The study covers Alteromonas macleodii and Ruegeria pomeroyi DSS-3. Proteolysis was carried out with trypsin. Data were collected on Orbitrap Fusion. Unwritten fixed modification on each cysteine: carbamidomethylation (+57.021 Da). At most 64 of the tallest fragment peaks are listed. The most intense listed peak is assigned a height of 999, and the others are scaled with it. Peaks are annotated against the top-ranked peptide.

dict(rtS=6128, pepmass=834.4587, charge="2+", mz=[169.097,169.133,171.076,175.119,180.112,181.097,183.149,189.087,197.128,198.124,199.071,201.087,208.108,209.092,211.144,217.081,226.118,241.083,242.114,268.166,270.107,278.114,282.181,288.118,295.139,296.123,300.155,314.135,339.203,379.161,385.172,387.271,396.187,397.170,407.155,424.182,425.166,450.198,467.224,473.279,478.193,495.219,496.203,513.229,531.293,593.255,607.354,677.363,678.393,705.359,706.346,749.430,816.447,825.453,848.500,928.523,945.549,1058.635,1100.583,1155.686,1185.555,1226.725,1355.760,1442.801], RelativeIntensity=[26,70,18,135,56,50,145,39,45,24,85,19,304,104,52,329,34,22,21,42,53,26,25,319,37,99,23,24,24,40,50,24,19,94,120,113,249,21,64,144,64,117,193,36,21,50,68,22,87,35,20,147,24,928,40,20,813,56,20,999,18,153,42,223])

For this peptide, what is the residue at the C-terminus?
R (arginine).

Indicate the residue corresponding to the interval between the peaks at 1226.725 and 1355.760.
The gap equals 129.035 and corresponds to glutamate (E), which has a residue mass of 129.043.

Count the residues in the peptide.
Residues: 16.

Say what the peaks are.
175.119: y1; 387.271: y3; 607.354: y5; 678.393: y6; 749.430: y7; 848.500: y8; 945.549: y9; 473.279: y9++; 1058.635: y10; 1155.686: y11; 1226.725: y12; 1355.760: y13; 1442.801: y14; 226.118: b2; 513.229: b5; 928.523: y9-NH3; 208.108: b2-H2O; 209.092: b2-NH3; 295.139: b3-H2O; 296.123: b3-NH3; 424.182: b4-H2O; 425.166: b4-NH3; 495.219: b5-H2O; 496.203: b5-NH3; 593.255: b6-NH3; 705.359: b7-H2O; 706.346: b7-NH3; 198.124: a2; 825.453: prec-H2O++; 169.097: int(AP); 169.133: int(PV-CO); 183.149: int(PL-CO); 189.087: int(SE-CO); 197.128: int(PV); 199.071: int(SE-H2O); 201.087: int(EA); 211.144: int(PL); 217.081: int(SE); 268.166: int(PVA); 270.107: int(SEA-H2O); 282.181: int(APL); 288.118: int(SEA); 314.135: int(PSE); 339.203: int(PVAA); 385.172: int(PSEA)

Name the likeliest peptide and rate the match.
{"QPSEAPLPVAAGYLVR": "confident, 99%"}

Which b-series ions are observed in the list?
b2 and b5.

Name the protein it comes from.
Cobaltochelatase subunit CobT (SPO2855, Q5LPJ3, Ruegeria pomeroyi), residues 136 to 151.